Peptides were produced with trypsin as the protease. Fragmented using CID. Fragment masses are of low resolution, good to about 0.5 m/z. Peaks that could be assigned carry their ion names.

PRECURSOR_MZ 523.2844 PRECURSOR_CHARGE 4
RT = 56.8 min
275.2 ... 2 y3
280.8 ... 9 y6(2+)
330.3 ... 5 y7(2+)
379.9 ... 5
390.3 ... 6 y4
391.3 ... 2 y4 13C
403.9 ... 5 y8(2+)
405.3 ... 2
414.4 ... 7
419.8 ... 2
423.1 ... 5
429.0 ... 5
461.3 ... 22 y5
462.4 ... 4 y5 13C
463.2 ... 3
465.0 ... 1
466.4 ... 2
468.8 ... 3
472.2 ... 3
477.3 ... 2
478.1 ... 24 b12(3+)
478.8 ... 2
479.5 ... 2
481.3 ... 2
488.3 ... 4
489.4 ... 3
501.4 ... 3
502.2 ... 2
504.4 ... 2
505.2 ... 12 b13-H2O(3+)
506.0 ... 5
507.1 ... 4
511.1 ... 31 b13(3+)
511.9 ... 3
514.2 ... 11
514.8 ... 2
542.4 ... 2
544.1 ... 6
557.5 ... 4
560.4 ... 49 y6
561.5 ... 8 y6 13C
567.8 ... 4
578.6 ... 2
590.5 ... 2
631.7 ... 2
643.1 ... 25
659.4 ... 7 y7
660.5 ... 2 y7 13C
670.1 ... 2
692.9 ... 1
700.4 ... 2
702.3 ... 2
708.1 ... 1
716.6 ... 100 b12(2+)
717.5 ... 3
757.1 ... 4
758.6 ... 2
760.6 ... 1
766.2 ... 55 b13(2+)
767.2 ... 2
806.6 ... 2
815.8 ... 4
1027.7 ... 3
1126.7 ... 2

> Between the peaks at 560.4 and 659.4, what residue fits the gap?
A difference of 99.0 is observed; it matches valine (V), residue mass 99.1.

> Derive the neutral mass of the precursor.
The neutral mass is 2089.108 Da, from (m/z − 1.00728) × 4.

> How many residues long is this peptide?
It has 19 residues.

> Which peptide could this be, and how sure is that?
YLKPEEKPVAEFVVADGAK, 0.99

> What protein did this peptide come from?
Desulfoferrodoxin (SAMN02745229_01306, A0A1M5XSY4, Butyrivibrio fibrisolvens), residues 88 to 106.

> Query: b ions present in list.
b12 and b13.

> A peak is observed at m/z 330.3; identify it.
The identity of the m/z 330.3 peak is y7(2+): the last 7 residues (VVADGAK), charge 2+.

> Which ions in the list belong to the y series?
y3, y4, y5, y6, y7 and y8.